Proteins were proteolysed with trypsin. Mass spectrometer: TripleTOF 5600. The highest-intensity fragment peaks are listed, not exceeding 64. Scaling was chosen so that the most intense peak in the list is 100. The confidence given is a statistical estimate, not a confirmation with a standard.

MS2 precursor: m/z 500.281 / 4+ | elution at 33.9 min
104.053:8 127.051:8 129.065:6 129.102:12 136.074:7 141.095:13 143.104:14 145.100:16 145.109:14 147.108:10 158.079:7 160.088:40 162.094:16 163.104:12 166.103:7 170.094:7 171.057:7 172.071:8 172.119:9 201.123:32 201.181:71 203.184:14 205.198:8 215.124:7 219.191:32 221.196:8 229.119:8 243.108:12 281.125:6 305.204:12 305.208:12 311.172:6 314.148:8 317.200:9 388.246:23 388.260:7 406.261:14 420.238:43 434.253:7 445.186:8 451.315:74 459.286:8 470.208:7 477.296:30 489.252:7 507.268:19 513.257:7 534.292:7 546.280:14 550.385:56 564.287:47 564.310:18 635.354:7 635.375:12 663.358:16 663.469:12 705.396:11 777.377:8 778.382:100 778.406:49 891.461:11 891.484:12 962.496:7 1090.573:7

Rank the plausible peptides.
[+304.2054]-DSGVDIAAGNMLVK[+304.2054]
Confidence in the match: 99%
Could also be: none found

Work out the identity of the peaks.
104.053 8 M immonium
127.051 8 ?
129.065 6 ?
129.102 12 ?
136.074 7 ?
141.095 13 ?
143.104 14 ?
145.100 16 ?
145.109 14 ?
147.108 10 ?
158.079 7 ?
160.088 40 ?
162.094 16 ?
163.104 12 ?
166.103 7 ?
170.094 7 ?
171.057 7 ?
172.071 8 ?
172.119 9 ?
201.123 32 ?
201.181 71 ?
203.184 14 ?
205.198 8 ?
215.124 7 ?
219.191 32 ?
221.196 8 ?
229.119 8 ?
243.108 12 internal AGN
281.125 6 ?
305.204 12 ?
305.208 12 intact tag
311.172 6 ?
314.148 8 ?
317.200 9 ?
388.246 23 ?
388.260 7 ?
406.261 14 ?
420.238 43 b1+
434.253 7 ?
445.186 8 ?
451.315 74 y1+
459.286 8 ?
470.208 7 ?
477.296 30 ?
489.252 7 b2-H2O+
507.268 19 b2+
513.257 7 ?
534.292 7 ?
546.280 14 b3-H2O+
550.385 56 y2+
564.287 47 b3+
564.310 18 ?
635.354 7 ?
635.375 12 ?
663.358 16 b4+
663.469 12 y3+
705.396 11 ?
777.377 8 ?
778.382 100 b5+
778.406 49 ?
891.461 11 b6+
891.484 12 ?
962.496 7 b7+
1090.573 7 b9+

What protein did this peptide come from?
Trifunctional purine biosynthetic protein adenosine-3 (Gart, Q64737), residues 439 to 452.